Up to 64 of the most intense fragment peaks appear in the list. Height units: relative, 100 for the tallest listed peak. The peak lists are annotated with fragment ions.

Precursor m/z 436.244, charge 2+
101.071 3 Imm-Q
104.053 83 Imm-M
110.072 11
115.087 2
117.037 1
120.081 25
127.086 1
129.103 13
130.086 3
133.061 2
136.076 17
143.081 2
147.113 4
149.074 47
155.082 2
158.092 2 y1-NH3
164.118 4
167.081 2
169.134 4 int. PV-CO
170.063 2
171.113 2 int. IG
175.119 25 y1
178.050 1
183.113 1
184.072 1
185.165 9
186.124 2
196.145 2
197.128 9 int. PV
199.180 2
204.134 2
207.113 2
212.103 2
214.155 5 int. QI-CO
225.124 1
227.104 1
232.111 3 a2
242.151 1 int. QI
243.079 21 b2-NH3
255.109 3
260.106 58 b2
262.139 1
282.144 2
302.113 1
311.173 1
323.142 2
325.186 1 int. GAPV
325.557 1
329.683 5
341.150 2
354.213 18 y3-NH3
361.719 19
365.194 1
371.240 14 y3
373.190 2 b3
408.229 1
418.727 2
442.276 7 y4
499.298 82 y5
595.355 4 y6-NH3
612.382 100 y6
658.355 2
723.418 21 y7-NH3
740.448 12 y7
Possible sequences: {"MQIGAPVR": "99%"}
Mods: none
Molecular formula: C37H66N12O10S
Bonds covered: 6 of 7
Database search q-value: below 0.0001
Protein: Polypeptide N-acetylgalactosaminyltransferase 3 (GALNT3, Q14435)
Species: Homo sapiens
Residues whose order the peaks leave open: P6-V7

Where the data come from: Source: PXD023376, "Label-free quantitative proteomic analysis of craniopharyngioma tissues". The biological material was derived from Homo sapiens. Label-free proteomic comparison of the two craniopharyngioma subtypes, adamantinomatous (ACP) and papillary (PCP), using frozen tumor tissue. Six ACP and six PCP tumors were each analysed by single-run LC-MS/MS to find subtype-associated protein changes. The sample: material: tumor tissue; clinical group: papillary craniopharyngioma. The digest was prepared with trypsin. Instrument: Q Exactive Plus (fragmentation by HCD).